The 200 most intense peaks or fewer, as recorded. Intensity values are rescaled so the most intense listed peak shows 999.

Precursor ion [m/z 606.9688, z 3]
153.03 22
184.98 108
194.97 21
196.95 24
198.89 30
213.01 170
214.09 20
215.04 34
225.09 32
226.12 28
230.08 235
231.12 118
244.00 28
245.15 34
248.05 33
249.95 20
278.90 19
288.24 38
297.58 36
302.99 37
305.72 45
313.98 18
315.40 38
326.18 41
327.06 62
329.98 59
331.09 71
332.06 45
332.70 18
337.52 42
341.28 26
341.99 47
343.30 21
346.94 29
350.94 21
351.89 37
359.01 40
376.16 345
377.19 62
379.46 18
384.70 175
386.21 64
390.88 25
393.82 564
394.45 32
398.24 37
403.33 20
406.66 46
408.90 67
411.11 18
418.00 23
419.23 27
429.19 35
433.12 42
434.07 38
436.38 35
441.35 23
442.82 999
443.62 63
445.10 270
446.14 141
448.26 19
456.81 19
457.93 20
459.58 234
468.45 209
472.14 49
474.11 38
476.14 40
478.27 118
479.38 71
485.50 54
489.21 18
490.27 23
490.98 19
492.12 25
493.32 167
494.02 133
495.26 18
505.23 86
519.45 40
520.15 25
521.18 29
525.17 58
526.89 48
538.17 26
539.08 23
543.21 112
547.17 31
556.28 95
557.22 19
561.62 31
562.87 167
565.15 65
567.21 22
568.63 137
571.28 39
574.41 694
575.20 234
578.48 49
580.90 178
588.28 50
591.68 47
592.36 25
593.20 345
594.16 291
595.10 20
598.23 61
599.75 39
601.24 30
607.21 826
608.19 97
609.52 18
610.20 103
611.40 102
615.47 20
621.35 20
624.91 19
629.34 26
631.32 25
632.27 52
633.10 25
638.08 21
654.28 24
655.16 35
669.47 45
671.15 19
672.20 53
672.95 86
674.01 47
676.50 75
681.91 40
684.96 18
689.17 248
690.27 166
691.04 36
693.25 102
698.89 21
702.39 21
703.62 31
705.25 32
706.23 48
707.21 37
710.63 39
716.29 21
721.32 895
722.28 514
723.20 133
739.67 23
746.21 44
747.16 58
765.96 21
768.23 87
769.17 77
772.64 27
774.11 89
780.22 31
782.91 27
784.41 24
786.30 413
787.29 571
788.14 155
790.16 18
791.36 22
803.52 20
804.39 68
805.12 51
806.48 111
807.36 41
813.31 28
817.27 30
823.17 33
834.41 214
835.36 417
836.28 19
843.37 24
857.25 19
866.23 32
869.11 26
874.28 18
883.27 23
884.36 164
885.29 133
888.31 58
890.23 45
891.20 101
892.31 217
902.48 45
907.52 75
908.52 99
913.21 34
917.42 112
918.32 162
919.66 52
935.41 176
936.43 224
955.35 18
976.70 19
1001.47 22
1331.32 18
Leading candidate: [+229.1629]-TFDQLTPDES[+79.9663]K[+229.1629]
ID confidence: very strong, 99%
Other contenders: none
Modified residues: a TMT 6/10/11-plex tag on the N-terminus, phosphorylation on S10 and a TMT 6/10/11-plex tag on K11
Monoisotopic mass: 1817.8854 Da
Precursor mass error: -0.5 ppm
Intensity explained: 30%
Backbone bonds with an ion: 10 of 10
From protein: Reticulocalbin-1 (RCN1, Q15293)
Position in protein: 71-81
Taxon: Homo sapiens
Precursor neutral mass: 1817.885 Da
Order taken from the database: none
Ions assigned:
| m/z | ion |
|---|---|
| 331.09 | b1 |
| 376.16 | y1 |
| 377.19 | y1 M+1 |
| 393.82 | y5-H3PO4++ |
| 442.82 | y5++ |
| 468.45 | b6++ |
| 478.27 | b2 |
| 493.32 | y6++ |
| 525.17 | y2-H2O |
| 543.21 | y2 |
| 593.20 | b3 |
| 654.28 | y3-H2O |
| 672.20 | y3 |
| 721.32 | b4 |
| 787.29 | y4 |
| 788.14 | y4 M+1 |
| 834.41 | b5 |
| 884.36 | y5 |
| 917.42 | b6-H2O |
| 935.41 | b6 |

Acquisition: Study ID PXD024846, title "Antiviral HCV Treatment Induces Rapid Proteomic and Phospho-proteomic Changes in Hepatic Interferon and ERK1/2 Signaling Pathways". The biological source of the sample is Homo sapiens. Sample details: material: liver biopsy; clinical group: chronic hepatitis C virus infection; treatment: before and after direct-acting antiviral therapy mixed in TMT plex. What were the spectra measured on? Orbitrap Fusion. Low-resolution MS/MS; allow 0.5 m/z on fragment masses.